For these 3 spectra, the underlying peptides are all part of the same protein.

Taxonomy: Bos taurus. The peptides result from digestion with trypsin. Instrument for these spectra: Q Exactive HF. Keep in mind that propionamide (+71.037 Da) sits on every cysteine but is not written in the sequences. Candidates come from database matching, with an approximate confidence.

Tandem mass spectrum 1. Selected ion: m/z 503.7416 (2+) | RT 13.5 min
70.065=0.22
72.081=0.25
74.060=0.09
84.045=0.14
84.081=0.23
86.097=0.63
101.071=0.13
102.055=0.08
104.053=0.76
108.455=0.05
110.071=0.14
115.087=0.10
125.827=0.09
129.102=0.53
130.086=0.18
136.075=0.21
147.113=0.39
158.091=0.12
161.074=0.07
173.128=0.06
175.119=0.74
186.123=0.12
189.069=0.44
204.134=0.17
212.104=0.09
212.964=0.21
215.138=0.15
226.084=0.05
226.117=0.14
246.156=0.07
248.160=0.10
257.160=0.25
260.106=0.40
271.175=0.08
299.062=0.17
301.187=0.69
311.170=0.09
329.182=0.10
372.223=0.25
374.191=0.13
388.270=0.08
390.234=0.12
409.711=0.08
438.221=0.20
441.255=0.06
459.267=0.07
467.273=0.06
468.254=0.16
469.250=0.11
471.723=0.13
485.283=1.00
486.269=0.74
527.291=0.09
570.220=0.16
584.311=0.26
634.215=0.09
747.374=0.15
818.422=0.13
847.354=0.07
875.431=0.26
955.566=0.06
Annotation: 147.11 is y1, 204.13 is y2, 390.23 is y4, 527.29 is y5, 584.31 is y6, 747.37 is y7, 374.19 is y7^2+, 818.42 is y8, 409.71 is y8^2+, 875.43 is y9, 438.22 is y9^2+, 189.07 is b2, 260.11 is b3, 129.10 is y1-18, 130.09 is y1-17, 186.12 is y2-18, 372.22 is y4-18, 161.07 is a2, 72.08 is imm. V, 84.08 is imm. K-17, 104.05 is imm. M, 110.07 is imm. H, 136.08 is imm. Y
Call: MGAYGHSVGK
Reliability: 0.99

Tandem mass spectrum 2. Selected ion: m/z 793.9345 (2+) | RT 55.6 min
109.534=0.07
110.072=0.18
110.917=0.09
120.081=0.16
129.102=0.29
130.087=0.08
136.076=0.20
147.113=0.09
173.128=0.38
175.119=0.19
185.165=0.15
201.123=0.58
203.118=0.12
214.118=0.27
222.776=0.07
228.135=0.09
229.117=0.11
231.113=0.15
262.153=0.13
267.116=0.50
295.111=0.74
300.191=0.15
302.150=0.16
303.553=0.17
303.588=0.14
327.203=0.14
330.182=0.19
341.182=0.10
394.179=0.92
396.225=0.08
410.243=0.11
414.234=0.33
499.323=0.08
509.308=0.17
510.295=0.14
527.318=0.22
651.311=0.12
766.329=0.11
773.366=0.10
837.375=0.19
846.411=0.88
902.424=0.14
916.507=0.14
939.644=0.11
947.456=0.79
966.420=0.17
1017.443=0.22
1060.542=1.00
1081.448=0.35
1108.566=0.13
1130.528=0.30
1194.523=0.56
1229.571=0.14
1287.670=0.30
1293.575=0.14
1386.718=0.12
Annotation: 175.12 is y1, 846.41 is y7, 947.46 is y8, 1060.54 is y9, 1287.67 is y11, 201.12 is b2, 300.19 is b3, 414.23 is b4, 527.32 is b5, 396.23 is b4-18, 509.31 is b5-18, 510.30 is b5-17, 173.13 is a2, 499.32 is a5, 327.20 is internal VNI
Call: TVVNIITPSCIAER
Reliability: 0.99
Probably co-isolated: M(+15.99)FVLDEADEM(+15.99)LSR [z=2] - 262.15 is y2, 295.11 is b2, 394.18 is b3, 651.31 is y5, 837.38 is y7, 966.42 is y8, 1081.45 is y9, 1194.52 is y10

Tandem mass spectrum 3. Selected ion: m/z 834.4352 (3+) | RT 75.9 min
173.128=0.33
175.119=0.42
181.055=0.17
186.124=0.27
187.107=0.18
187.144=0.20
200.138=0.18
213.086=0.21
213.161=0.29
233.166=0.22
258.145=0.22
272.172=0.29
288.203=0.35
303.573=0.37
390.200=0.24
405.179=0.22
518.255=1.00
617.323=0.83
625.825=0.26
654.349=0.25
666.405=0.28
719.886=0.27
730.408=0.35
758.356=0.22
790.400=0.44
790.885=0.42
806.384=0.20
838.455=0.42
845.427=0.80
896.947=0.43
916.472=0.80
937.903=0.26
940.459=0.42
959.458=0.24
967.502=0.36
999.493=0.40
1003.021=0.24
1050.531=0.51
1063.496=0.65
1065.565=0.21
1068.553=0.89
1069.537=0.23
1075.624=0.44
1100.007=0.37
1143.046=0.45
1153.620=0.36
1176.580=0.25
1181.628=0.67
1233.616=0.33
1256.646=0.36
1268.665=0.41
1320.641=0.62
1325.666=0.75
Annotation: 390.20 is y3, 518.26 is y5, 617.32 is y6, 730.41 is y7, 845.43 is y8, 916.47 is y9, 1063.50 is y10, 1176.58 is y11, 1233.62 is y12, 1320.64 is y13, 666.41 is b5, 838.46 is b7, 967.50 is b8, 1068.55 is b9, 1181.63 is b10, 1268.67 is b11, 1325.67 is b12, 719.89 is b13^2+, 258.15 is y2-18, 1256.65 is y13-64, 1050.53 is b9-18, 625.83 is b11-18^2+, 654.35 is b12-18^2+, 213.16 is internal IV, 405.18 is internal SGLM(+15.99)
Call: RPWIIGDETISGLM(+15.99)ADIVGANEK
Reliability: 0.90

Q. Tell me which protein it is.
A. Kynureninase (KYNU, A0A3Q1MGN6).

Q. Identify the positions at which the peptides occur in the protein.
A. MGAYGHSVGK (129-138), RPWIIGDETISGLMADIVGANEK (139-161), TVVNIITPSCIAER (418-431).

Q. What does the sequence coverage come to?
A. covered=47; length=495 residues; coverage=9%